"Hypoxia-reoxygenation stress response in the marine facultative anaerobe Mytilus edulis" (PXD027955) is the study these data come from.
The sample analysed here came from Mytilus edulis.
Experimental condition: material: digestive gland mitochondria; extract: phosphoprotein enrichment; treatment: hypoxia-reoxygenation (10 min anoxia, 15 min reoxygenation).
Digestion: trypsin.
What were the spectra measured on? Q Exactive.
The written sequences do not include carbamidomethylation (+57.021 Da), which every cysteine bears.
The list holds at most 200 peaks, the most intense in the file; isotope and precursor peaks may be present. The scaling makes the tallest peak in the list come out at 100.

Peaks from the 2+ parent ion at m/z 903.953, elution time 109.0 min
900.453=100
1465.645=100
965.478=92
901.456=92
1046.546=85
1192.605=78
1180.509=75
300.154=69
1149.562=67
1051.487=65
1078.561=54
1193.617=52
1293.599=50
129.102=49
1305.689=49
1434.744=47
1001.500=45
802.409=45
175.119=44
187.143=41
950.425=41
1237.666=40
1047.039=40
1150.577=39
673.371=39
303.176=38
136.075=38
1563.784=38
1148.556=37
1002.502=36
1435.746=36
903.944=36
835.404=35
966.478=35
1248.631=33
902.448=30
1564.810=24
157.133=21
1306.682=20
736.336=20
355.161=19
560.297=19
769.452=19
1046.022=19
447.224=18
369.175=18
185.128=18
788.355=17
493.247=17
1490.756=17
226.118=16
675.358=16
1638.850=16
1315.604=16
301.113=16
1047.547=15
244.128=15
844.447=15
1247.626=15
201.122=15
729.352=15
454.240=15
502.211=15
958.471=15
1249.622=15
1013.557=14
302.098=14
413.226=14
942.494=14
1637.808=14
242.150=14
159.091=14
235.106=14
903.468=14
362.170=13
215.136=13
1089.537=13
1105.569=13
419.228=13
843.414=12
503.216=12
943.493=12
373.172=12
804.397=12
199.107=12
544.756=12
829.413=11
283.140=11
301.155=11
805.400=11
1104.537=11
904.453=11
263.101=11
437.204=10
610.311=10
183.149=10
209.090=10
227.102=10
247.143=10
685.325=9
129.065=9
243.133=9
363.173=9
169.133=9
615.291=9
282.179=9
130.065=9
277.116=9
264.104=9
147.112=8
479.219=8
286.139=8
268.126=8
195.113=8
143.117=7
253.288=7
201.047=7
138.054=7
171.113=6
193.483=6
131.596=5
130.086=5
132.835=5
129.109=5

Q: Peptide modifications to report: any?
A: No, none.

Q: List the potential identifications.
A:
1. DKEELNLYELFHTR, very high

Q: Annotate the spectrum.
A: 175.12: y1 | 413.23: y3 | 560.30: y4 | 673.37: y5 | 802.41: y6 | 965.48: y7 | 1078.56: y8 | 1192.61: y9 | 1305.69: y10 | 1434.74: y11 | 1563.78: y12 | 244.13: b2 | 373.17: b3 | 502.21: b4 | 615.29: b5 | 729.35: b6 | 1247.63: b10 | 226.12: b2-H2O | 227.10: b2-NH3 | 355.16: b3-H2O | 136.08: imm Y | 966.48: y7 13C | 1193.62: y9 13C | 1306.68: y10 13C | 1435.75: y11 13C

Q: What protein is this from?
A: Metalloendopeptidase (MEDL_64420, A0A8S3V6F3), residues 91 to 104; the same sequence is also encoded elsewhere (other genes: 1).

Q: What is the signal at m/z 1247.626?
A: The peak at m/z 1247.626 is b10: the first 10 residues (DKEELNLYEL), charge 1+.

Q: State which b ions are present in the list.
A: b2, b3, b4, b5, b6 and b10.

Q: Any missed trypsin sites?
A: It contains 1, located after K2.